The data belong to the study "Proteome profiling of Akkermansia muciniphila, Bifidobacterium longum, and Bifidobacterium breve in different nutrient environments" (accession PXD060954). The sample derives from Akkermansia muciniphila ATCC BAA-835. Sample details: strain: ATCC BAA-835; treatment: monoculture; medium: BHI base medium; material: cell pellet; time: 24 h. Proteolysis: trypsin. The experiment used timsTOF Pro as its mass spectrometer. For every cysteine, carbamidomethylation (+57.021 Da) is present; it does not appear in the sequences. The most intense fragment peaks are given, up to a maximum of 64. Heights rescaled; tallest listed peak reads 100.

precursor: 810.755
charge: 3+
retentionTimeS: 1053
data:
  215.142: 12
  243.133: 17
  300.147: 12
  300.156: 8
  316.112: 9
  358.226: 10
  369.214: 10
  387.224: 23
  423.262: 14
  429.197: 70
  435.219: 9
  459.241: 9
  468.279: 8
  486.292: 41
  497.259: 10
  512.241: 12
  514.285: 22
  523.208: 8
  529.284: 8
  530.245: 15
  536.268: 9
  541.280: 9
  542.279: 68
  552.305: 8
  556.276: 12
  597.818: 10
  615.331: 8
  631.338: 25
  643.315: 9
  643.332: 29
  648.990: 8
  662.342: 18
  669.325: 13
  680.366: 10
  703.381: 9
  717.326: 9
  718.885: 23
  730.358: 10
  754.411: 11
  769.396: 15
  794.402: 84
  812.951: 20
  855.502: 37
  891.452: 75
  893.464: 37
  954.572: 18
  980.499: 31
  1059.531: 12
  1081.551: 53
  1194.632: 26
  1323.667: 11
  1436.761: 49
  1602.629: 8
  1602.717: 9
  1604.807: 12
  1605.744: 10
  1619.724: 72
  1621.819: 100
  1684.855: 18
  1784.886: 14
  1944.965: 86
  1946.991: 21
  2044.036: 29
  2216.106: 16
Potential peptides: {"TITAVYPAGSELPAADKVVDAEGR": "probable"}
Calculated monoisotopic mass: 2429.2438 Da
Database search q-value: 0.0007
Species: Akkermansia muciniphila
Order not fixed by the main ion series: T1-I2, T3-A4, A8-A14, A15-R24
Fragment annotation:
| m/z | ion |
|---|---|
| 1944.965 | y19 |
| 891.452 | y18++ |
| 486.292 | b5 |
| 2044.036 | y20 |
| 631.338 | b6-H2O |
| 387.224 | b4 |
| 1684.855 | y17 |
| 662.342 | y13-NH3++ |
| 2216.106 | y22 |
| 1059.531 | y10 |
| 215.142 | b2 |
| 1323.667 | y13-NH3 |
| 369.214 | b4-H2O |
| 316.112 | int(DAE) |
| 468.279 | b5-H2O |